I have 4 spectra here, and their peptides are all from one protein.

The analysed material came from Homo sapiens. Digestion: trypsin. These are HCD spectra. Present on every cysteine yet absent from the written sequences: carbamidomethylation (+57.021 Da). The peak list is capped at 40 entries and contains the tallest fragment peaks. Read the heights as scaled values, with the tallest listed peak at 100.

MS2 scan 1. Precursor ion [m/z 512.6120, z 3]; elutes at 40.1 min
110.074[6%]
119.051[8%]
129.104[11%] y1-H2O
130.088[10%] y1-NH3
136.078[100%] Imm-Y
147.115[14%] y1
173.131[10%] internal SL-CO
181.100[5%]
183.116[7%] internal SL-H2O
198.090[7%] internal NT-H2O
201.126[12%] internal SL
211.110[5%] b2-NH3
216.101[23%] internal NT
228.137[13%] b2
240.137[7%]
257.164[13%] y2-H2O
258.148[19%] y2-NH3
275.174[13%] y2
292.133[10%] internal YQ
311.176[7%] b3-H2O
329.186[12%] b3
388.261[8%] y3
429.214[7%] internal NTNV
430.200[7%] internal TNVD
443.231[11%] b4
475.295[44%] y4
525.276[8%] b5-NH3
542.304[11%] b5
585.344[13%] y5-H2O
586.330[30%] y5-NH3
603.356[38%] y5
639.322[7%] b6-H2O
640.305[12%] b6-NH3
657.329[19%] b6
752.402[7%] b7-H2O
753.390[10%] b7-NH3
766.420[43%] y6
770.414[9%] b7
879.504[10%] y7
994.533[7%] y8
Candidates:
1. LNTNVDLYQSLQK, probability 99%

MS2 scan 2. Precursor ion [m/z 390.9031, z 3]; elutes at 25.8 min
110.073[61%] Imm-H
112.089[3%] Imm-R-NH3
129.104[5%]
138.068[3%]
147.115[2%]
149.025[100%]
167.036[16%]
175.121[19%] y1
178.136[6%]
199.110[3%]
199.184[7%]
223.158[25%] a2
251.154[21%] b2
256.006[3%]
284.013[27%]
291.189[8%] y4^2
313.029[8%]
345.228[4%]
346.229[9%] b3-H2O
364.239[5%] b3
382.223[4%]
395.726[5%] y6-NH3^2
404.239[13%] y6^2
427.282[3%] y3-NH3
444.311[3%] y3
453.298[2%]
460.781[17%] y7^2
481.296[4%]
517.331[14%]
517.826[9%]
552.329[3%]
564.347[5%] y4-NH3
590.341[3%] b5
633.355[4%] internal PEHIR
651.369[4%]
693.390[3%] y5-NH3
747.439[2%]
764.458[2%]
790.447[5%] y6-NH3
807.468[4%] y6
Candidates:
1. HLLPEHIRR, probability 99%

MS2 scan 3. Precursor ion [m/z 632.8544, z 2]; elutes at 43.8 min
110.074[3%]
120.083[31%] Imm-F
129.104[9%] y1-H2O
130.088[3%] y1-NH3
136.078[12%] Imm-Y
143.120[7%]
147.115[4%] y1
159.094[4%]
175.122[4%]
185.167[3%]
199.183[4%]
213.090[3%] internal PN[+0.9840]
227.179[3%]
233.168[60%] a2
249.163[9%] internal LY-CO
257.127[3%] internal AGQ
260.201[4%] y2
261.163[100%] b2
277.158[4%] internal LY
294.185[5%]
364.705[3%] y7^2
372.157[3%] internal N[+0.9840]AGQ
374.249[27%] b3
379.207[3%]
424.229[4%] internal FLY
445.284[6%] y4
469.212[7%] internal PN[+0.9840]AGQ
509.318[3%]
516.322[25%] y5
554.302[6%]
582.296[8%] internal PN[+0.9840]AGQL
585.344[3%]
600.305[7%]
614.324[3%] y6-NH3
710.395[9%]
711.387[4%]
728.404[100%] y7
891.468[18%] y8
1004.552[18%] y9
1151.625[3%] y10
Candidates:
1. IFLYPN[+0.9840]AGQLK, probability 99%

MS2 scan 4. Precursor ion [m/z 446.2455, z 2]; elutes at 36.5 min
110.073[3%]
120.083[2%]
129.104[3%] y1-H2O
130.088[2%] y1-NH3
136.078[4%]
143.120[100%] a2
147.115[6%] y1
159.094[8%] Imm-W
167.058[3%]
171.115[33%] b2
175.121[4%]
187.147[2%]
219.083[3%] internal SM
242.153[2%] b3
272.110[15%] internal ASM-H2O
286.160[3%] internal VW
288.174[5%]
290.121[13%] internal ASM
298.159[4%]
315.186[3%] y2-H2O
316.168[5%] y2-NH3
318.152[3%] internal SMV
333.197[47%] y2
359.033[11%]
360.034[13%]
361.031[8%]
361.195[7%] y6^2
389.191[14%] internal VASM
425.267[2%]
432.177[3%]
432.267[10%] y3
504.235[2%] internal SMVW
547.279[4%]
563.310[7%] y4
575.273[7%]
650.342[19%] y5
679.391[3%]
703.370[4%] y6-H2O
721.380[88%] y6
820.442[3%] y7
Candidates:
1. AVASMVWK, probability 99%

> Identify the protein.
Mitochondrial intermediate peptidase (MIPEP, Q99797).

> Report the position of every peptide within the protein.
LNTNVDLYQSLQK (152-164), HLLPEHIRR (232-240), IFLYPNAGQLK (270-280), AVASMVWK (640-647).

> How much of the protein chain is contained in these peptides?
The covered part amounts to 41 of 713 residues (6%).